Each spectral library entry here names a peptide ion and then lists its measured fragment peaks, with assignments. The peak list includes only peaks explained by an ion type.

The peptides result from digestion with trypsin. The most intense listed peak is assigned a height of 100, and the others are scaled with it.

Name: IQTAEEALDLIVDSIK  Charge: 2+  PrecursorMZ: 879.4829
102.055 5 immonium E
214.156 5 a2
225.124 27 b2-NH3
230.114 12 internal QT
242.150 84 b2
284.124 8 internal TAE-H2O
302.135 11 internal TAE
325.187 18 b3-H2O
330.129 8 internal AEE
343.198 26 b3
347.230 17 y3
396.221 11 b4-H2O
462.256 26 y4
561.325 38 y5
674.411 25 y6
725.349 6 b7-H2O
787.494 32 y7
902.519 53 y8
971.472 6 b9
1015.602 55 y9
1086.640 61 y10
1197.674 7 y11-H2O
1215.681 57 y11
1326.715 12 y12-H2O
1344.726 55 y12
1415.763 45 y13
1498.798 7 y14-H2O
1516.814 100 y14
1626.859 17 y15-H2O
Match probability: 0.99

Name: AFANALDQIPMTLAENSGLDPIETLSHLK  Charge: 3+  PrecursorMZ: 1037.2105
110.071 36 immonium H
120.081 54 immonium F
147.112 14 y1
191.118 27 a2
219.113 30 b2
257.125 14 internal ANA
290.151 9 b3
330.147 14 internal PMT
357.177 22 internal LDQ
404.193 15 b4
458.205 18 b5-NH3
475.230 21 b5
484.290 14 y4
571.292 10 b6-NH3
588.315 19 b6
643.314 15 internal PMTLAE
698.413 13 y6
703.349 11 b7
827.471 23 y7
831.402 21 b8
944.490 31 b9
1152.630 44 y10
1261.649 21 y23++
1322.731 35 y12
1409.763 24 y13
1523.811 21 y14
2149.105 36 y20-NH3
2166.115 100 y20
Match probability: 0.90

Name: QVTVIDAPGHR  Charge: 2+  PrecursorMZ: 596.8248
101.070 16 a1
112.087 2 immonium R-NH3
175.119 18 y1
200.138 48 a2
210.123 12 b2-H2O
226.117 6 internal APG
228.134 16 b2
312.154 10 b3-NH3
329.183 9 b3
449.226 6 y4-NH3
466.252 26 y4
520.267 4 y5-NH3
537.290 71 y5
635.293 4 y6-NH3
638.351 5 b6-H2O
652.316 57 y6
765.401 70 y7
847.439 2 y8-NH3
864.469 33 y8
965.516 100 y9
1064.588 5 y10
Match probability: 0.99

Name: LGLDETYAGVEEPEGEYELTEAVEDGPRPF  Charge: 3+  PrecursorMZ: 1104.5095
102.055 9 immonium E
120.081 17 immonium F
136.075 45 immonium Y
243.135 13 internal EL
263.135 40 y2
284.125 11 internal PEG
293.112 16 internal EY
413.168 22 internal EPEG
516.297 26 y4
573.316 100 y5
576.230 11 internal PEGEY
601.316 13 a6
629.321 10 b6
688.344 37 y6
705.273 36 internal PEGEYE
774.367 14 b7-H2O
792.378 17 b7
799.383 18 y7-H2O
817.383 83 y7
863.403 26 b8
898.430 14 y8-H2O
916.453 70 y8
920.445 16 b9
987.487 89 y9
1001.495 20 b10-H2O
1019.511 32 b10
1116.532 56 y10
1148.547 27 b11
1217.575 81 y11
1277.601 47 b12
1330.666 32 y12
1459.725 21 y13
2034.942 28 y18
Match probability: 0.99

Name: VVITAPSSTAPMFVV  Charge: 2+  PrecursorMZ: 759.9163
104.053 3 immonium M
118.086 4 y1
120.081 100 immonium F
199.145 49 b2
217.153 29 y2
312.227 11 b3
364.223 4 y3
376.168 32 internal PMF
385.244 10 internal VITA
395.268 14 b4-H2O
444.210 15 internal PSSTA
466.295 23 b5-H2O
475.240 20 internal PMFV
484.315 13 b5
541.261 6 internal PSSTAP
592.318 20 y5
737.412 6 b8-H2O
838.469 7 b9-H2O
909.505 23 b10-H2O
927.510 17 b10
1035.513 8 y10
1155.601 7 b12
Match probability: 0.99

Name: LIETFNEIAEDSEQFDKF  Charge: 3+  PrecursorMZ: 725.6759
102.055 46 immonium E
120.081 100 immonium F
166.087 22 y1
294.181 25 y2
409.208 16 y3
429.199 8 internal IAED
504.246 6 internal FNEI
556.287 20 y4
586.315 12 b5-H2O
607.271 6 y15+++
666.321 12 y5-H2O
684.336 13 y5
700.360 10 b6-H2O
718.374 15 b6
795.375 10 y6-H2O
813.386 14 y6
830.400 19 b7-NH3
847.421 50 b7
900.417 21 y7
1015.436 31 y8
1144.484 24 y9
1215.519 54 y10
Match probability: 0.99